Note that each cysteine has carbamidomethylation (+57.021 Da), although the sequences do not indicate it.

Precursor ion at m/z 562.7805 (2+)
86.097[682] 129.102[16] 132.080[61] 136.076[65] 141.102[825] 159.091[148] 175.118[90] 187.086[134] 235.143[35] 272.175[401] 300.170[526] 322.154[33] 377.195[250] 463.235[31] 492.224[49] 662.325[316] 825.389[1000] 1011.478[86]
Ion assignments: [(175.118, "y1 +R"), (377.195, "y3 +AM"), (492.224, "y4 +D"), (662.325, "y6 +VA"), (825.389, "y7 +Y"), (1011.478, "y8 +W"), (300.170, "b2 +IW"), (463.235, "b3 +Y"), (272.175, "a2"), (86.097, "imm L/I"), (136.076, "imm Y"), (159.091, "imm W")]
Assignment: IWYVADAMR, probability 99%
PTMs: none
Calculated monoisotopic mass: 1123.5485 Da
Bond coverage: 6 of 8
From protein: Carbamoyl phosphate synthase large chain (carB, Q88DU6)
Taxon: Pseudomonas putida
Order taken from the database: V4-A5, A7-M8

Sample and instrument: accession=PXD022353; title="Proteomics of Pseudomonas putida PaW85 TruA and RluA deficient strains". The specimen is from Pseudomonas putida KT2440. The sample: strain: PaW85 (KT2440 isogenic); material: whole cells; genotype: truA deletion; medium: M9 glucose + casamino acids; time: mid-log phase. The protease here was trypsin. Instrument for these spectra: LTQ Orbitrap XL.